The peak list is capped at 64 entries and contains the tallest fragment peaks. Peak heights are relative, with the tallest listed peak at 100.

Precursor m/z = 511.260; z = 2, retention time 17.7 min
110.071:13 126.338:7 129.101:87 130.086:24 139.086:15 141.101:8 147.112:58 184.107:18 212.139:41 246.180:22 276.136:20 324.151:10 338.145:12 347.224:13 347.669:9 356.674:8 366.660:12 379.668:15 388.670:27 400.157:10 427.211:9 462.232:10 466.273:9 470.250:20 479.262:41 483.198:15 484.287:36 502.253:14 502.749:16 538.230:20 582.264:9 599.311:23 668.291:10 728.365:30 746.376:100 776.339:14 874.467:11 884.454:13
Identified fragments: 147.112 = y1 | 246.180 = y2 | 347.224 = y3 | 484.287 = y4 | 599.311 = y5 | 746.376 = y6 | 874.467 = y7 | 276.136 = b2 | 538.230 = b4 | 338.145 = b5^2 | 776.339 = b6 | 388.670 = b6^2 | 129.101 = y1-18 | 130.086 = y1-17 | 466.273 = y4-18 | 728.365 = y6-18 | 212.139 = b2-64 | 379.668 = b6-18^2 | 479.262 = precursor-64^2 | 502.253 = precursor-18^2 | 502.749 = precursor-17^2 | 400.157 = internal FDH | 110.071 = imm. H
Interpretation: M[Oxidation]KFDHTVK, very strong, 99%
Modifications: oxidation on M1
Formula: C45H72N12O13S
Calculated monoisotopic mass: 1020.5063 Da
Share of listed intensity explained: 79%
From protein: Phage protein (GXM18_17895, A0ABX6JED9)
Taxon: Blautia producta
Stretches of unproven order: none

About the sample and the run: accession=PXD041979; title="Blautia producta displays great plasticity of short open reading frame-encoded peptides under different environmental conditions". Sampled organism(s): Blautia producta ATCC 27340 = DSM 2950. Cells were lysed by freeze-thaw in guanidine buffer. Large proteins were depleted by ACN precipitation with NaCl/TFA (acidic) or TEAB (basic). Samples were trypsin-digested for bottom-up C18 nanoLC-MS/MS (Q Exactive Plus, DDA HCD) or run intact by top-down C4 LC-FAIMS-MS/MS (Orbitrap Fusion Lumos). Sample details: strain: DSM 2950; genome: CP039126; material: cells; time: exponential phase; medium: YCFA; extract: low-molecular-weight fraction, basic depletion (ACN/TEAB). Cleaved with trypsin. The fragments were produced by HCD.